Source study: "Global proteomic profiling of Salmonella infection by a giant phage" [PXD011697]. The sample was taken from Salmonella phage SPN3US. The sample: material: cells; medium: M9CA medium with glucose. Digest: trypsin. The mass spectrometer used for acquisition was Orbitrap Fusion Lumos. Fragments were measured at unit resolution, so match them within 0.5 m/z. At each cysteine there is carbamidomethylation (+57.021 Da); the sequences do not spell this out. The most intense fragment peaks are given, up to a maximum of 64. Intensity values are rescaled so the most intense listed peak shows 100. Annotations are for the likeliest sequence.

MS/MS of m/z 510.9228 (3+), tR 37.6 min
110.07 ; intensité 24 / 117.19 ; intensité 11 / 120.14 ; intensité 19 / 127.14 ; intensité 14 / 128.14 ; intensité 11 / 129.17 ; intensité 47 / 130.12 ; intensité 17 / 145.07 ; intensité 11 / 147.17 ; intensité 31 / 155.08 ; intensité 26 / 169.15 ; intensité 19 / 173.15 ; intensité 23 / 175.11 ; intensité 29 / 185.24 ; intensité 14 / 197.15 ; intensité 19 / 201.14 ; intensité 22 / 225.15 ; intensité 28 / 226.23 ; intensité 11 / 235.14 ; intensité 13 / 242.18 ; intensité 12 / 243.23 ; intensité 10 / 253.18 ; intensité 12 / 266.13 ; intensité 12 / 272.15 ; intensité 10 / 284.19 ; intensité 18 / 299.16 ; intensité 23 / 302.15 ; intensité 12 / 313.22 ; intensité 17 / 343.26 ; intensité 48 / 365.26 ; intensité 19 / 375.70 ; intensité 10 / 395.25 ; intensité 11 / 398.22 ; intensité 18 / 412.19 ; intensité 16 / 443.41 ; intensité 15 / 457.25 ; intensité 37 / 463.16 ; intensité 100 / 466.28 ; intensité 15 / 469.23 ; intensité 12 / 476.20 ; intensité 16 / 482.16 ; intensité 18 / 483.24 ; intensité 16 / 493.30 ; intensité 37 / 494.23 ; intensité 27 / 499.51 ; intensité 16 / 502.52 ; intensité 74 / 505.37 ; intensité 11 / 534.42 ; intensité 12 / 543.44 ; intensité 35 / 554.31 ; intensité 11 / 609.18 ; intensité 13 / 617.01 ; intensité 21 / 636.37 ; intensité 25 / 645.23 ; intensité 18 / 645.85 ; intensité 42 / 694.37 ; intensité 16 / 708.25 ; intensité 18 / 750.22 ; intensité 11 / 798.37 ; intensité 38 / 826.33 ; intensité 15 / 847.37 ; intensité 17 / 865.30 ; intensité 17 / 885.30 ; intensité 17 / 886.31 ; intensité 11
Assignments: 147.17 [y1], 554.31 [y5], 798.37 [y7], 885.30 [y8], 443.41 [y8++], 543.44 [y10++], 617.01 [y11++], 645.23 [y12++], 463.16 [y13+++], 145.07 [b2], 242.18 [b3], 299.16 [b4], 129.17 [y1-H2O], 127.14 [b2-H2O], 110.07 [immonium H], 120.14 [immonium F], 886.31 [y8 isotope]
Proposed sequence: SGPGFSLSEDHAAKK, 0.99
Error: -0.6 ppm; Share of listed intensity explained: 33%; From protein: Uncharacterized protein (SPN3US_0074, G5DEG7); Position in protein: 117-131; Organism: Salmonella phage; Observed mass: 1529.747 Da